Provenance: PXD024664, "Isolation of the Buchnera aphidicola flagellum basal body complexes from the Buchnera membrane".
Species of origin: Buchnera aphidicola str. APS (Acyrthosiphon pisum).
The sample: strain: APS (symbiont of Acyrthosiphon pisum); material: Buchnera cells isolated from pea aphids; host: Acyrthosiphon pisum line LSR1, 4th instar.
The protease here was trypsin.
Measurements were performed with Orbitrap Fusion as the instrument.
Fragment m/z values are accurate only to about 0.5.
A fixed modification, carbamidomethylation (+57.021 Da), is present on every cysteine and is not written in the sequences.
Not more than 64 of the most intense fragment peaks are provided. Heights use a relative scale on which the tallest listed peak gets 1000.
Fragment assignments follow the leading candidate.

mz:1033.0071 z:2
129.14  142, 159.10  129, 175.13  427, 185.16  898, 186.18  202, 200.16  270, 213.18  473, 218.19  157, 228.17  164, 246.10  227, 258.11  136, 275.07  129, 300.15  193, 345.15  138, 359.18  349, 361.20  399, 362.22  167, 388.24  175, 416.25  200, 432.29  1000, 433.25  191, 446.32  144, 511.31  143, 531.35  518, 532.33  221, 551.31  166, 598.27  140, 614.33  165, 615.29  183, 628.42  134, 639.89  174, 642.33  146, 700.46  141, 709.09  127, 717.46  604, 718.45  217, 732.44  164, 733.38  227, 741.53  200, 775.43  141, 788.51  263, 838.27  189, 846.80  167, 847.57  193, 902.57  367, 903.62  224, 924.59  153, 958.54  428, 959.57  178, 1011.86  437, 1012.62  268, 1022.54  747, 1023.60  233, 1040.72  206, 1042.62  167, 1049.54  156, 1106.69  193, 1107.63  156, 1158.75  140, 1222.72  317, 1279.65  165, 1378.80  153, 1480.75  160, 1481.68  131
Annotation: y1-H2O at 129.14 | a2 at 218.19 | b2-H2O at 228.17 | b2 at 246.10 | y3-NH3 at 345.15 | b3 at 359.18 | b4 at 446.32 | y7 at 838.27 | y9 at 1022.54 | y9+i at 1023.60 | y11 at 1222.72 | y13 at 1378.80
Leading candidate: NMLSQLGVSIPSNTNM[Oxidation]NTK (prob. 0.90)
PTMs: oxidation on M16
Elemental formula: C84H145N25O31S2
Bonds covered: 7 of 18
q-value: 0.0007
Measured neutral mass: 2064.000 Da
Order not fixed by the main ion series: N1-M2, Q5-L6, G7-V8, S9-I10, P11-S12, N13-K19